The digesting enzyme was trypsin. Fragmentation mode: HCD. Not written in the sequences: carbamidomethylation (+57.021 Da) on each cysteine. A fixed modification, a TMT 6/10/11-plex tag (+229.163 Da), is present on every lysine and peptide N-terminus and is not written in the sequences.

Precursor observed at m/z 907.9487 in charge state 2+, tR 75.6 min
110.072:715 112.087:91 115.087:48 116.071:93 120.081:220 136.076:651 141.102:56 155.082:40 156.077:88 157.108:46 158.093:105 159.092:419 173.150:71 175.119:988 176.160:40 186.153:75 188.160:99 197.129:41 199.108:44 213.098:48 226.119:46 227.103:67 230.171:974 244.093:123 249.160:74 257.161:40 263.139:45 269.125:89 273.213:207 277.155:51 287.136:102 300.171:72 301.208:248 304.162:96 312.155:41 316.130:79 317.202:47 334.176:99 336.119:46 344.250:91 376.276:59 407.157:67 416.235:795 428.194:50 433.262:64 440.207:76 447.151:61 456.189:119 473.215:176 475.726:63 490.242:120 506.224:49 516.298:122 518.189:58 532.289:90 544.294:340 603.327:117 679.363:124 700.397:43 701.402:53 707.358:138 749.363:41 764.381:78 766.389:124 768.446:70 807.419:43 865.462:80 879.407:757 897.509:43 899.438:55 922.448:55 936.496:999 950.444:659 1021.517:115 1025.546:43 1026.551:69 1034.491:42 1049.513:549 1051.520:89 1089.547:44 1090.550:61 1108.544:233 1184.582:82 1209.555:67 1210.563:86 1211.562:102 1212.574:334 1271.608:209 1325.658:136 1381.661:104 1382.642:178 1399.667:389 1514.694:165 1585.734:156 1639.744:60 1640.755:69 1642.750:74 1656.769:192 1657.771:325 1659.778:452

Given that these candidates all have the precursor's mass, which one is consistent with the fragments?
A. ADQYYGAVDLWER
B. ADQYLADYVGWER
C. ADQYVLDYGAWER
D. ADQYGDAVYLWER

Answer: D (ADQYGDAVYLWER). Matched b and y ions by option: 15 for A, 13 for B, 13 for C and 22 for D.

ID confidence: 99%
Assigned peaks: y7 936.496; y1 175.119; cleaved tag 230.171; b2 416.235; b6 879.407; b7 950.444; Imm-Y 136.076; b8 1049.513; Imm-W 159.092; y11 1399.667; b3 544.294; b9 1212.574; b1 301.208; y9 1108.544; y10 1271.608; a1 273.213; y11-NH3 1382.642; y3-NH3 473.215; y12 1514.694; b4 707.358; b10 1325.658; a4 679.363; y5 766.389; DQ internal 244.093; a3 516.298; y3 490.242; y4 603.327; a8 1021.517; y1-NH3 158.093; y11-H2O 1381.661; y2-NH3 287.136; AVY internal 334.176; y2 304.162; Imm-R-NH3 112.087; y8 1051.520; a9 1184.582; y6 865.462; WE internal 316.130; b5 764.381; YL-CO internal 249.160; LW internal 300.171; DQY internal 407.157; a7 922.448; prec-NH3++ 899.438; YL internal 277.155; y1-H2O 157.108; YGD internal 336.119; VY internal 263.139; y8-NH3 1034.491; y5-NH3 749.363